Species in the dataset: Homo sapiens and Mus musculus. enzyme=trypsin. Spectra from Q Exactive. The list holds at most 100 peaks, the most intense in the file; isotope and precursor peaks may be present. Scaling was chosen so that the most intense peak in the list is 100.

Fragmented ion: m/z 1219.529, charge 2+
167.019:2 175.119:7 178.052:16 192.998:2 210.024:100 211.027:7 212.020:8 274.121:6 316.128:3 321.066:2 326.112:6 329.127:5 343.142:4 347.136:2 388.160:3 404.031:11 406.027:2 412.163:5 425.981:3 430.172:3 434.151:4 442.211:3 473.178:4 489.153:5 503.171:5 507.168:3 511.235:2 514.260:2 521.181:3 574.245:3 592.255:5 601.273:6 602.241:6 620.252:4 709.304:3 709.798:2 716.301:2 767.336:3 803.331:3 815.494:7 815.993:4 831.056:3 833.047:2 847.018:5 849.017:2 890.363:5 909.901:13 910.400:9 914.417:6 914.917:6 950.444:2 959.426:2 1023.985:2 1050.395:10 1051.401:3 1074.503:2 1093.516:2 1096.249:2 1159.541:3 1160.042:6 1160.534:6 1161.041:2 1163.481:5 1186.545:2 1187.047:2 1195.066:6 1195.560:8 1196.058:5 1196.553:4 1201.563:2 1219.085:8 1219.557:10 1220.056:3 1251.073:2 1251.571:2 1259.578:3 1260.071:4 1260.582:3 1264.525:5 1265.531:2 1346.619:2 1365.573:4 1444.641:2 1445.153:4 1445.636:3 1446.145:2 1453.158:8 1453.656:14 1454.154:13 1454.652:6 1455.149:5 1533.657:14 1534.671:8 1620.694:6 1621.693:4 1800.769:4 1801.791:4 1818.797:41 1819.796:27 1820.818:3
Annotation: y1 at 175.119, y2 at 326.112, y3 at 473.178, y4 at 601.273, y5 at 716.301, y6 at 803.331, y7 at 890.363, y8 at 1050.395, y9 at 1163.481, y10 at 1264.525, y11 at 1365.573, y13 at 1533.657, y13^2 at 767.336, y14 at 1620.694, y16 at 1818.797, y16^2 at 909.901, y17^2 at 959.426, b2 at 274.121, b3 at 434.151, b4 at 521.181, b5 at 620.252, y16-H2O at 1800.769, b4-H2O at 503.171, b5-H2O at 602.241, a5 at 592.255, int(C[Carbamidomethyl]SV-H2O) at 329.127, int(C[Carbamidomethyl]SV) at 347.136, int(C[Carbamidomethyl]C[Carbamidomethyl]SV) at 507.168, y16^2+i at 910.400, y8+i at 1051.401, y10+i at 1265.531, y13+i at 1534.671, y14+i at 1621.693, y16+i at 1819.796
Best candidate: LC[Carbamidomethyl]C[Carbamidomethyl]SVPTSPATTIC[Carbamidomethyl]SSDKFC[Trioxidation]R 0.90
Molecular formula: C97H160N28O37S4
Monoisotopic mass: 2437.0382 Da
Explained intensity: 38%
Cleavages seen: 17 of 20
Observed mass: 2437.043 Da
Residues whose order the peaks leave open: L1-C2, P6-T7, P9-A10